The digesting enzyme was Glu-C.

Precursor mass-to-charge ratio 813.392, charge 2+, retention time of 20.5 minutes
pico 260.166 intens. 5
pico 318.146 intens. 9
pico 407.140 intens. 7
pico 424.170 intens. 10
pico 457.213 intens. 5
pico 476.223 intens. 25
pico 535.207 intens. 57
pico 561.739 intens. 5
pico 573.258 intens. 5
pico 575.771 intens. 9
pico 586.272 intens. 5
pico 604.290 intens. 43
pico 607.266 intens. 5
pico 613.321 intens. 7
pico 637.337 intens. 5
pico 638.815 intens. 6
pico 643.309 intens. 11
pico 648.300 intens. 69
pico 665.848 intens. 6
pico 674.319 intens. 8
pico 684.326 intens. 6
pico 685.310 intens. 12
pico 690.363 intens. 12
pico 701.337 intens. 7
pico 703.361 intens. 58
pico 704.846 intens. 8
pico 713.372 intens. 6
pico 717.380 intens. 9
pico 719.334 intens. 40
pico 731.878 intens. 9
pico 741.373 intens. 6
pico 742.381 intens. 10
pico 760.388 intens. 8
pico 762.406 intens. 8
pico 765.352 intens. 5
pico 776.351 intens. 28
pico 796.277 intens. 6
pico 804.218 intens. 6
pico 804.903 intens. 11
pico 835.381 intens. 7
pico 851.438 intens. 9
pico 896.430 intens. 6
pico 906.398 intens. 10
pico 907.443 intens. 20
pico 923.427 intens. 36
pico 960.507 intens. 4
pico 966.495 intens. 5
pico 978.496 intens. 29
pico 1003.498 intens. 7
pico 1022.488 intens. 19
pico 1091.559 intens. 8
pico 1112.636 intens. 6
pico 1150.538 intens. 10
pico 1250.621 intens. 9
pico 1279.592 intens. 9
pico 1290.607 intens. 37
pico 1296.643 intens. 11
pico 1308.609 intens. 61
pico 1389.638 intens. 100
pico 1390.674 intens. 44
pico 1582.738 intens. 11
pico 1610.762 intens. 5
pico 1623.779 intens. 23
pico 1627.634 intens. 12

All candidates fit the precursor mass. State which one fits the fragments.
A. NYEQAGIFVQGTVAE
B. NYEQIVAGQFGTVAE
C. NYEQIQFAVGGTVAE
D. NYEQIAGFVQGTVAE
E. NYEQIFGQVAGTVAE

D.

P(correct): 0.99
Peaks accounted for: 648.30 b5, 1308.61 b12, 703.36 y7, 535.21 b4, 1390.67 b13-NH3, 604.29 y6, 719.33 b6, 1290.61 b12-H2O, 923.43 b8, 978.50 y10, 776.35 b7, 476.22 y5, 907.44 y9, 1022.49 b9, 1150.54 b10, 906.40 b8-NH3, 1091.56 y11, 701.34 b6-H2O, 586.27 y6-H2O